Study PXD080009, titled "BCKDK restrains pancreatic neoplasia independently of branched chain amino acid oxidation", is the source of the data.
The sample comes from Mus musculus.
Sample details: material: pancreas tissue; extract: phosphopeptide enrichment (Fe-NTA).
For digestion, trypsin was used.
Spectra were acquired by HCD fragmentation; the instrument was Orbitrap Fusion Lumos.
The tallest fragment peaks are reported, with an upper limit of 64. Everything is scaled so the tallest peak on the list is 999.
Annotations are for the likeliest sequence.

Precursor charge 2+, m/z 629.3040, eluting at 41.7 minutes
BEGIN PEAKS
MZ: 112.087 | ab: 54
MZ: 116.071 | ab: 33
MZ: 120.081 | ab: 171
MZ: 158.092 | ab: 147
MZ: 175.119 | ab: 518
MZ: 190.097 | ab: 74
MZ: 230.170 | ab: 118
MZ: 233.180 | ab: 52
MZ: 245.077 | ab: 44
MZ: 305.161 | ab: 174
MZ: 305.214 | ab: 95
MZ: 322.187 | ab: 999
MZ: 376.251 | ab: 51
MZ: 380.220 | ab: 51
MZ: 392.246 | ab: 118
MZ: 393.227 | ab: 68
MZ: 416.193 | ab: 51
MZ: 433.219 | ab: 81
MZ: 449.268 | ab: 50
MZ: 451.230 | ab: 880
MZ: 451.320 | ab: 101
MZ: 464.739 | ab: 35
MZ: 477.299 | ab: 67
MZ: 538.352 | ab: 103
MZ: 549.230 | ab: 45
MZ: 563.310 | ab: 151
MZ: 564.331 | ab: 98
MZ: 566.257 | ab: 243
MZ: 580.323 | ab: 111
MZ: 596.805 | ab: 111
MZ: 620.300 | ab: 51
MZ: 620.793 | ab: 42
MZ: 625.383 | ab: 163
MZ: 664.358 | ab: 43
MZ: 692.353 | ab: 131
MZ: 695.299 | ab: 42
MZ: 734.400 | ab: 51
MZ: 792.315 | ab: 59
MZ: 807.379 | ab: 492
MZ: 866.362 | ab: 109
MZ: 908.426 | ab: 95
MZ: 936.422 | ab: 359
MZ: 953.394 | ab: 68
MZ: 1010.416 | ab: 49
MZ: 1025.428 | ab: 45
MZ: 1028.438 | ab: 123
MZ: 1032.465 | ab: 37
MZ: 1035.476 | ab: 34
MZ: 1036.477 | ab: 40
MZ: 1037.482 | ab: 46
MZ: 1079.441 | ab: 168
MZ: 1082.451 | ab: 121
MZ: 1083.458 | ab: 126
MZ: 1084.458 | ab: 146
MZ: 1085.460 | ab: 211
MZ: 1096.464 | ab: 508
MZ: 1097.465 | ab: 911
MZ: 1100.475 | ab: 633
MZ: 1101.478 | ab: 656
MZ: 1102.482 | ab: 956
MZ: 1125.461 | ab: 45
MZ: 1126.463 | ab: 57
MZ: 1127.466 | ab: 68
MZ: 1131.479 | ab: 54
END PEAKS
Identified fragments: [(112.087, "immonium R-NH3"), (120.081, "immonium F"), (158.092, "y1-NH3+"), (175.119, "y1+"), (245.077, "int(ED)"), (305.161, "y2-NH3+"), (305.214, "intact tag"), (322.187, "y2+"), (392.246, "b1+"), (433.219, "y3-H2O+"), (449.268, "b2+"), (451.230, "y3+"), (549.230, "y4-NH3+"), (563.310, "b3+"), (566.257, "y4+"), (620.300, "precursor-H2O++"), (620.793, "precursor-NH3++"), (664.358, "a4+"), (692.353, "b4+"), (695.299, "y5+"), (792.315, "y6-NH3+"), (807.379, "b5+"), (866.362, "y7+"), (908.426, "a6+"), (936.422, "b6+")]
Likeliest peptide: [+304.2071]-SGNEDEFR
Confidence: very high, 99%
Mods: a TMTpro tag on the N-terminus; Formula: C46[13C]7H81N13[15N]2O20; Error: -1.9 ppm; Intensity explained: 45%; Bonds covered: 7 of 7; Residues the ladder does not order: none